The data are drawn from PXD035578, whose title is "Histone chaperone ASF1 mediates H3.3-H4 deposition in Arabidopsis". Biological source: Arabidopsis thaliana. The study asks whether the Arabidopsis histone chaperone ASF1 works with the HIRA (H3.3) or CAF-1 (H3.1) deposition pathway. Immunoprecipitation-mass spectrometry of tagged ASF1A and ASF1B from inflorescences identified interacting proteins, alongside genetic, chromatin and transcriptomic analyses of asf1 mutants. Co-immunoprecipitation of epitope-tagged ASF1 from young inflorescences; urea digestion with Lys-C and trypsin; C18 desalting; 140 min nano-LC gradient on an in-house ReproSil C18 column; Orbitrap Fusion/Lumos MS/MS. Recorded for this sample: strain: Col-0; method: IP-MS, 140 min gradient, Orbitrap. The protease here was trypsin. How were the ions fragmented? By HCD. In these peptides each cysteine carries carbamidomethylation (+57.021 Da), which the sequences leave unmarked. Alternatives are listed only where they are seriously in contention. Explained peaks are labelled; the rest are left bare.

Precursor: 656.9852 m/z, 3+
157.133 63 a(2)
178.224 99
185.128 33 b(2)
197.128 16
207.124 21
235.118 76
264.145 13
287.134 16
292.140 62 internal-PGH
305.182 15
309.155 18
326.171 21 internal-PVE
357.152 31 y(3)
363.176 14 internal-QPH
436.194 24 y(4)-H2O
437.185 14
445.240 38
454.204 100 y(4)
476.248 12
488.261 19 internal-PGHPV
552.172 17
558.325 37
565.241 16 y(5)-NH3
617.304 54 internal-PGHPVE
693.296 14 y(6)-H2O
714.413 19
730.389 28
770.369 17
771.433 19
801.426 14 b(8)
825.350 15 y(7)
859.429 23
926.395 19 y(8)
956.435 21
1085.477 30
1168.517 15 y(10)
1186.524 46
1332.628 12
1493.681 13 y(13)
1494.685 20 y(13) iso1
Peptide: IAPGHPVEIETNEQPHSN
Certainty: 90%
Modifications: none
Molecular formula: C84H129N25O30
Error: +0.0 ppm
Matched intensity: 47%
Bonds covered: 7 of 17
Measured neutral mass: 1967.934 Da
Peptide ends: one end was not made by the enzyme